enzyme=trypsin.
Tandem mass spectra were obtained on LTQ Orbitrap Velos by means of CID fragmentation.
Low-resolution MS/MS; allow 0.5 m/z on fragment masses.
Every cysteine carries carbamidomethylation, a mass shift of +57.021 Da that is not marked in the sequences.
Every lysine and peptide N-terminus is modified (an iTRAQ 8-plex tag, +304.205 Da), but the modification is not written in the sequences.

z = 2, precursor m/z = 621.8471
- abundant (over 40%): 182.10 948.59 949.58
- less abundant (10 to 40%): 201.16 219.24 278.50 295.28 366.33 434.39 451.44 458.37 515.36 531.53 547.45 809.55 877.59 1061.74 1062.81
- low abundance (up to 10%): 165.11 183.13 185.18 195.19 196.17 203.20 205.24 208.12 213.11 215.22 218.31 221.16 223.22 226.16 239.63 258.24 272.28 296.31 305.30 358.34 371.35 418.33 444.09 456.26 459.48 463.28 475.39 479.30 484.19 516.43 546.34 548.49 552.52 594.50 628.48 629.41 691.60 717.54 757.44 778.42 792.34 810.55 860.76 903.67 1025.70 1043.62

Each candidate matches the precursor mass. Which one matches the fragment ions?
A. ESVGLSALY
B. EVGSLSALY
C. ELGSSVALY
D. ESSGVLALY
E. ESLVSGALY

ELGSSVALY, listed as C.

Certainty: 99%
Marked peaks: {"b7": 948.59, "b7 M+1": 949.58, "y1": 182.10, "b1": 434.39, "y2": 295.28, "b6": 877.59, "y3": 366.33, "b8": 1061.74, "b8 M+1": 1062.81, "b2": 547.45, "y8": 809.55, "b2 M+1": 548.49, "y8 M+1": 810.55, "b8-H2O": 1043.62, "b4": 691.60, "y5": 552.52}